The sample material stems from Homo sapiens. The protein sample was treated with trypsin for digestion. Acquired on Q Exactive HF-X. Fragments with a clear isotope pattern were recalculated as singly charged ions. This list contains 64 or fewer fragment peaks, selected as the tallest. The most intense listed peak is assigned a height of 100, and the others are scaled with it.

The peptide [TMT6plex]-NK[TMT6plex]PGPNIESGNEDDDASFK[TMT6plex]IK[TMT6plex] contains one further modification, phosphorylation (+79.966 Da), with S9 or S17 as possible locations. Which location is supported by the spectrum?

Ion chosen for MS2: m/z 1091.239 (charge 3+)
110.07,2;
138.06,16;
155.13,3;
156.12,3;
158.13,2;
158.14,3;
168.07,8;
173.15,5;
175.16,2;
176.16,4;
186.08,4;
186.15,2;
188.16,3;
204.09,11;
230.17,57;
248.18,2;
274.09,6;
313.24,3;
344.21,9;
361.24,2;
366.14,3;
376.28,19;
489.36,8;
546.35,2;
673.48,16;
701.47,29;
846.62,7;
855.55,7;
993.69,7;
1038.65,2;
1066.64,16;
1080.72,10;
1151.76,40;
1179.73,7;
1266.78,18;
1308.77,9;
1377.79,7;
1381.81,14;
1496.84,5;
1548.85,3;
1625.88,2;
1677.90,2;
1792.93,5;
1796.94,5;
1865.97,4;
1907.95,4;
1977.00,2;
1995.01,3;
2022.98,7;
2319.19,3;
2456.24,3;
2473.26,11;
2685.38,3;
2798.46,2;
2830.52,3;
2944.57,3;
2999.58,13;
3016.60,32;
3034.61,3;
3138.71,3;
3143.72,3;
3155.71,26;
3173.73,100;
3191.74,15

The peptide is [TMT6plex]-NK[TMT6plex]PGPNIES[Phospho]GNEDDDASFK[TMT6plex]IK[TMT6plex], with the modification on S9. Ion(s) y6 at 1151.76, y7 at 1266.78 and y8 at 1381.81: match for S9, no match for S17.

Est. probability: 0.99
Peak assignments: 376.28 (y1); 489.36 (y2); 846.62 (y3); 993.69 (y4); 1080.72 (y5); 1151.76 (y6); 1266.78 (y7); 1381.81 (y8); 1496.84 (y9); 1625.88 (y10); 1796.94 (y12); 344.21 (b1); 701.47 (b2); 855.55 (b4); 1066.64 (b6); 1179.73 (b7); 1308.77 (b8); 1865.97 (y13-98); 1995.01 (y14-98); 2319.19 (y17-98); 2473.26 (y19-98); 2830.52 (y20-98); 1377.79 (b9-98); 1548.85 (b11-98); 1677.90 (b12-98); 1792.93 (b13-98); 1907.95 (b14-98); 2022.98 (b15-98); 2685.38 (b19-98); 2798.46 (b20-98); 673.48 (a2); 1038.65 (a6); 230.17 (whole tag)